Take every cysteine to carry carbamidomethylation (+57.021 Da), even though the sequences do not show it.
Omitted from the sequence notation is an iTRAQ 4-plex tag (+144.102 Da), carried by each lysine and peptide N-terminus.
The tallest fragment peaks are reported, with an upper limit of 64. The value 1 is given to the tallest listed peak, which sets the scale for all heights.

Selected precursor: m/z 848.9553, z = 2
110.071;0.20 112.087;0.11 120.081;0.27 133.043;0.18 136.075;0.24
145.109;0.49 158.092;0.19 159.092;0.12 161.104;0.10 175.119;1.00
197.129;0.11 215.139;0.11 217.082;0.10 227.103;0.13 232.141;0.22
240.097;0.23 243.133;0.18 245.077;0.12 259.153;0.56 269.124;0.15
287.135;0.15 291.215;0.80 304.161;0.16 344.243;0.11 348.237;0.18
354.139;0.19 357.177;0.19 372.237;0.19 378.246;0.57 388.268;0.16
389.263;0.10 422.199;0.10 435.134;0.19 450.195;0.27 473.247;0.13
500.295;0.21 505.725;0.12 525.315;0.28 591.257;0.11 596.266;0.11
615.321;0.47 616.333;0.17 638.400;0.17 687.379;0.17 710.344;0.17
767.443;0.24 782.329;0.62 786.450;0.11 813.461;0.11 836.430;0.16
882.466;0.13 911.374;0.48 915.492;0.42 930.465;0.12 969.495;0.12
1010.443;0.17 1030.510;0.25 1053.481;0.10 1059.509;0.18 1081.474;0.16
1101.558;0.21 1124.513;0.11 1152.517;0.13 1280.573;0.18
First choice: NLQDLSDELFSK
Match probability: 0.99
Not ruled out: none
Formula: C69[13C]6H121N17[15N]2O25; Theoretical neutral mass: 1695.8923 Da; Precursor mass error: +2.2 ppm; Bond coverage: 11 of 11; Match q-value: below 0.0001; Source protein: Cation channel sperm-associated targeting subunit tau (C2cd6, A0A5F8MPU3); Protein's organism: Mus musculus; Observed mass: 1695.896 Da
Ion assignments:
110.071;0.20(?) 112.087;0.11(?) 120.081;0.27(F immonium) 133.043;0.18(?) 136.075;0.24(?)
145.109;0.49(cleaved tag) 158.092;0.19(?) 159.092;0.12(?) 161.104;0.10(?) 175.119;1.00(?)
197.129;0.11(?) 215.139;0.11(?) 217.082;0.10(?) 227.103;0.13(?) 232.141;0.22(?)
240.097;0.23(?) 243.133;0.18(?) 245.077;0.12(?) 259.153;0.56(b1) 269.124;0.15(?)
287.135;0.15(?) 291.215;0.80(y1) 304.161;0.16(?) 344.243;0.11(a2) 348.237;0.18(?)
354.139;0.19(?) 357.177;0.19(LQD internal) 372.237;0.19(b2) 378.246;0.57(y2) 388.268;0.16(?)
389.263;0.10(?) 422.199;0.10(?) 435.134;0.19(?) 450.195;0.27(?) 473.247;0.13(?)
500.295;0.21(b3) 505.725;0.12(?) 525.315;0.28(y3) 591.257;0.11(?) 596.266;0.11(?)
615.321;0.47(b4) 616.333;0.17(?) 638.400;0.17(y4) 687.379;0.17(?) 710.344;0.17(?)
767.443;0.24(y5) 782.329;0.62(?) 786.450;0.11(?) 813.461;0.11(?) 836.430;0.16(?)
882.466;0.13(y6) 911.374;0.48(?) 915.492;0.42(?) 930.465;0.12(b7) 969.495;0.12(y7)
1010.443;0.17(?) 1030.510;0.25(?) 1053.481;0.10(?) 1059.509;0.18(b8) 1081.474;0.16(?)
1101.558;0.21(?) 1124.513;0.11(?) 1152.517;0.13(?) 1280.573;0.18(?)

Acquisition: The material is from Mus musculus. Sample conditions: material: sperm; itraq mix: Cmtm4 knockout and wild type. The protein sample was treated with trypsin for digestion. The instrument used was Q Exactive.